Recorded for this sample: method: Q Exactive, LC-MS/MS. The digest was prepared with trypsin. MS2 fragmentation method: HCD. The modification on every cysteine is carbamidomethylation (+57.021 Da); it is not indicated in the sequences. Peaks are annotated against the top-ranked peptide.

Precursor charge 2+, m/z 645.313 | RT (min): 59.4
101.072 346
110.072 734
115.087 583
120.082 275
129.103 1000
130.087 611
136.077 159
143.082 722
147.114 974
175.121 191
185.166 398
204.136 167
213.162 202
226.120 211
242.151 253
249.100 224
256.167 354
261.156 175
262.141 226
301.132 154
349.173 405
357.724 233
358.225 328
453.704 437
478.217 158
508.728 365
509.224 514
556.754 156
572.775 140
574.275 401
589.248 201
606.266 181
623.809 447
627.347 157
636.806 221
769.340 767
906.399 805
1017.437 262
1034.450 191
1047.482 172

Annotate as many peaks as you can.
{"y1 +K": 147.114, "y2 +D": 262.141, "y3 +S": 349.173, "y4 +E": 478.217, "y6 +YQ": 769.340, "y7 +H": 906.399, "y7(2+)": 453.704, "y8 +Q": 1034.450, "y9(2+) +L": 574.275, "b1 +[Carbamyl]-V": 143.082, "b2 +L": 256.167, "y1-H2O": 129.103, "y1-NH3": 130.087, "y5-NH3": 589.248, "y8-NH3": 1017.437, "y8-H2O(2+)": 508.728, "y8-NH3(2+)": 509.224, "a1": 115.087, "prec-NH3(2+)": 636.806, "int LQ": 242.151, "int HY": 301.132, "Imm-Q": 101.072, "Imm-H": 110.072, "Imm-Y": 136.077}

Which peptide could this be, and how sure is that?
[Carbamyl]-VLQHYQESDK
ID confidence: almost certain

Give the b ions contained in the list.
b1 and b2.

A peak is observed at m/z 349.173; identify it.
For m/z 349.173, the assignment is y3: the last 3 residues (SDK), charge 1+.

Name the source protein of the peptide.
Mitochondrial carrier homolog 2 (MTCH2, Q9Y6C9), residues 91 to 100.

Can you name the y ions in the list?
y1, y2, y3, y4, y6, y7, y8 and y9.